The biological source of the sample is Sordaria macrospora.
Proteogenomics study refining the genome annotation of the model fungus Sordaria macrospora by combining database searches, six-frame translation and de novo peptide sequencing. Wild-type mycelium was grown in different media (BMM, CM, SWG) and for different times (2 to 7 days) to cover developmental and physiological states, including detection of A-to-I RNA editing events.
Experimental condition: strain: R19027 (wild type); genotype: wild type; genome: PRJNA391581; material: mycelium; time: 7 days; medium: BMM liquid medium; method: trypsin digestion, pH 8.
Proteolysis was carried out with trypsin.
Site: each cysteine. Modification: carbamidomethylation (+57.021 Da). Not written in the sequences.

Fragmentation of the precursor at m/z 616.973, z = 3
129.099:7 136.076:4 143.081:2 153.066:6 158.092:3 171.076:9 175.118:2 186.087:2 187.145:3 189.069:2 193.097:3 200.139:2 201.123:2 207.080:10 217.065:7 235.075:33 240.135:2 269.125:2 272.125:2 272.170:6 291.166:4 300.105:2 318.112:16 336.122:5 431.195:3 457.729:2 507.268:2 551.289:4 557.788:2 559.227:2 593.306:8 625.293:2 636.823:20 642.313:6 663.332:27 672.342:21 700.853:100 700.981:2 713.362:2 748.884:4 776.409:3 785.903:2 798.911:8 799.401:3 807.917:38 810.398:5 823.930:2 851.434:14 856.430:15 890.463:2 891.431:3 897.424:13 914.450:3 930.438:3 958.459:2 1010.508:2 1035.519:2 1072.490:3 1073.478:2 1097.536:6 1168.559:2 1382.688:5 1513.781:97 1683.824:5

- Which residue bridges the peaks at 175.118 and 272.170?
  A gap of 97.052 fits proline (P), residue mass 97.053.

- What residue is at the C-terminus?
  Arginine, symbol R.

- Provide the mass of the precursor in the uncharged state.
  The value is 1847.897 Da, the product of (m/z − 1.00728) and 3.

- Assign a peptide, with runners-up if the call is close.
  M[+15.9949]STLGASASISGNNNRPR
Estimated confidence: confident, 99%
Alternatives: none close

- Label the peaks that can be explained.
  - y1-NH3, 158.09
- b2-CH4SO, 171.08
- y1, 175.12
- internal-SI, 201.12
- a2, 207.08
- b2-H2O, 217.07
- b2, 235.08
- b3-CH4SO, 272.13
- y2, 272.17
- b3-H2O, 318.11
- b3, 336.12
- b4-H2O, 431.20
- y8++, 457.73
- y10++, 557.79
- y11++, 593.31
- y12++, 636.82
- y13-H2O++, 663.33
- y13++, 672.34
- y14++, 700.85
- y15-NH3++, 748.88
- y16-H2O++, 798.91
- y16-NH3++, 799.40
- y16++, 807.92
- y7-NH3, 810.40
- y17++, 851.43
- y8-NH3, 897.42
- y8, 914.45
- y9-NH3, 1010.51
- y10-NH3, 1097.54
- y14-H2O, 1382.69
- y15, 1513.78

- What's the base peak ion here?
  Assignment for m/z 700.853: y14++, i.e. the last 14 residues (GASASISGNNNRPR), charge 2+.

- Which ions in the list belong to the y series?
  y1, y2, y8, y10, y11, y12, y13, y14, y15, y16 and y17.